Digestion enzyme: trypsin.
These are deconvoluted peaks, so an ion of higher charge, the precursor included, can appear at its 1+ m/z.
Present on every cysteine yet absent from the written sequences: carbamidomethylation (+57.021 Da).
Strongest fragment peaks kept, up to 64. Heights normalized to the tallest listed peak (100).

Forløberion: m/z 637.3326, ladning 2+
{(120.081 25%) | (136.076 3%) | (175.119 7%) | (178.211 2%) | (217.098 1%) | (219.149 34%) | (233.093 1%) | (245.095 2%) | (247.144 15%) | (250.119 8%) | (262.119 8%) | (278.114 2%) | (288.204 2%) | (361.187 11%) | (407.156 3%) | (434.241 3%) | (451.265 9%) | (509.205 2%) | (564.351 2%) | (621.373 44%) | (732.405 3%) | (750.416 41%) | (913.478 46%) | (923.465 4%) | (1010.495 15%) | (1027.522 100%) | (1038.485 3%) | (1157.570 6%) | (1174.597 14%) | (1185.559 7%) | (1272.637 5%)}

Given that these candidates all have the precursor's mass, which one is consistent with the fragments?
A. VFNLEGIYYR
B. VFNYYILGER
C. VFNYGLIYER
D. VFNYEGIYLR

It's D: VFNYEGIYLR.

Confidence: very strong, 99%
Peak annotations: y1 at 175.119, y2 at 288.204, y3 at 451.265, y4 at 564.351, y5 at 621.373, y6 at 750.416, y7 at 913.478, y8 at 1027.522, y9 at 1174.597, b2 at 247.144, b3 at 361.187, y3-NH3 at 434.241, y6-H2O at 732.405, y8-NH3 at 1010.495, y9-NH3 at 1157.570, a2 at 219.149, int. NY-CO at 250.119, int. FN at 262.119, int. NY at 278.114, int. NYE at 407.156, Imm-F at 120.081, Imm-Y at 136.076